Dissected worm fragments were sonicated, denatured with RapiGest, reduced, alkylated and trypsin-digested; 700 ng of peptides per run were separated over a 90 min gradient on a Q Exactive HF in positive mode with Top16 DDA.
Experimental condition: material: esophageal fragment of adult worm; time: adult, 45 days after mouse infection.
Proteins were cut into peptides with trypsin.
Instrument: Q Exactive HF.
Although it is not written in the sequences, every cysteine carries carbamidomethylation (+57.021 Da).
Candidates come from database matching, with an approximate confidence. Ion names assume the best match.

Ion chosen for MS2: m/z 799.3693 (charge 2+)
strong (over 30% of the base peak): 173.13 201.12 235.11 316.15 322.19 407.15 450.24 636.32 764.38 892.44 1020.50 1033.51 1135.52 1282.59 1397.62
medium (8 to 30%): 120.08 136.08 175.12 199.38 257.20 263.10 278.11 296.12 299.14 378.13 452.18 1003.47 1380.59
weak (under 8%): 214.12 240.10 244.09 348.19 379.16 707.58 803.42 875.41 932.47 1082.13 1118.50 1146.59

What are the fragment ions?
120.08: F immonium; 173.13: a2+; 175.12: y1+; 201.12: b2+; 235.11: DF-CO internal; 244.09: DQ internal; 263.10: DF internal; 316.15: b3+; 322.19: y2+; 378.13: DFD internal; 450.24: y3+; 636.32: y4+; 764.38: y5+; 875.41: y6-NH3+; 892.44: y6+; 1003.47: y7-NH3+; 1020.50: y7+; 1118.50: y8-NH3+; 1135.52: y8+; 1282.59: y9+; 1380.59: y10-NH3+; 1397.62: y10+

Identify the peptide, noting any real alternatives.
SIDFDQQQWQFR, probability 99%